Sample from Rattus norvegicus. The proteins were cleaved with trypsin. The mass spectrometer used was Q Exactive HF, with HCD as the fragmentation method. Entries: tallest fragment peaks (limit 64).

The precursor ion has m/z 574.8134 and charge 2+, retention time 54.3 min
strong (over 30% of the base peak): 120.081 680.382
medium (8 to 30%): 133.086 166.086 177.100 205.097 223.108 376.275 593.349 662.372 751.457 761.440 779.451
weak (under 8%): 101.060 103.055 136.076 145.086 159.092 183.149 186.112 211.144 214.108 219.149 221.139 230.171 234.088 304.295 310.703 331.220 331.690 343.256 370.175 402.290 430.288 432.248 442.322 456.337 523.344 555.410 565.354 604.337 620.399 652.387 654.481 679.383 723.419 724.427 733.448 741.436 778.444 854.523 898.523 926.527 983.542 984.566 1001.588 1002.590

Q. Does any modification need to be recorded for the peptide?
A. Yes, list a TMT 6/10/11-plex tag on the N-terminus.

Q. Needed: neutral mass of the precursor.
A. 1147.612 Da, found by subtracting 1.00728 from the m/z and multiplying the difference by 2.

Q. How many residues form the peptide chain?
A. The peptide has 8 residues.

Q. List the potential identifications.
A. [+229.1629]-TVYSVFGF [confident, 99%]

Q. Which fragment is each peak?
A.
F immonium: 120.081
b4+: 680.382
y1+: 166.086
b5+: 779.451
y2+: 223.108
b4-H2O+: 662.372
b5-H2O+: 761.440
b3+: 593.349
y2-H2O+: 205.097
a5+: 751.457
b2+: 430.288
tag ion: 230.171
b6+: 926.527
b1+: 331.220
Y immonium: 136.076
y3+: 370.175
b7+: 983.542
a4+: 652.387
a6+: 898.523
a3+: 565.354
a2+: 402.290

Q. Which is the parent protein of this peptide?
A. Threonine--tRNA ligase 1, cytoplasmic (Tars1, Q5XHY5), residues 457 to 464; number of other genes with the same peptide: 1.

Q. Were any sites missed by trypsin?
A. No, none.